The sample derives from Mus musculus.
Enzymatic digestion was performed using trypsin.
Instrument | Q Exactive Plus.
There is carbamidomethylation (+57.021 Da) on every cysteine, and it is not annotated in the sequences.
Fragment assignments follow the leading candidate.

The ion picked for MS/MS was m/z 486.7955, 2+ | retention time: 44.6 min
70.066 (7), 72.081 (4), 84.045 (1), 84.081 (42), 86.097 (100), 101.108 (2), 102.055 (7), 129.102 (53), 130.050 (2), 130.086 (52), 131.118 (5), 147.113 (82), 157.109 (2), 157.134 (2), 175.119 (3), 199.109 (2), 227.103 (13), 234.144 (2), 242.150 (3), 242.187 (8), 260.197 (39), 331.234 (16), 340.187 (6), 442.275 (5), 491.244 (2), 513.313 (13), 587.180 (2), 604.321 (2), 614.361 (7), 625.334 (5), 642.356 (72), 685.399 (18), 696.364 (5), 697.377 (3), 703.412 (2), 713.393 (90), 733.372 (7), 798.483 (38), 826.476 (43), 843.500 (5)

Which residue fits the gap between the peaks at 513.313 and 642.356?
With a residue mass of 129.043, glutamate (E) matches the gap of 129.043.

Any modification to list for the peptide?
None to report.

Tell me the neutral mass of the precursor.
From (m/z − 1.00728) × 2 we get 971.576 Da.

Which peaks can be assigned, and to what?
- E-H2O immonium, 84.045
- K-NH3 immonium, 84.081
- L/I immonium, 86.097
- K immonium, 101.108
- E immonium, 102.055
- y1-H2O, 129.102
- y1-NH3, 130.086
- y1, 147.113
- y2-H2O, 242.187
- y2, 260.197
- y3, 331.234
- b4, 442.275
- b5, 513.313
- a6, 614.361
- b6-NH3, 625.334
- b6, 642.356
- a7, 685.399
- b7-NH3, 696.364
- b7, 713.393
- a8, 798.483
- b8, 826.476

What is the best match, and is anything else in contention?
RITAAEALK
Confidence in the match: 99%

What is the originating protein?
Calcium/calmodulin-dependent protein kinase type II subunit alpha (Camk2a, P11798), residues 259 to 267.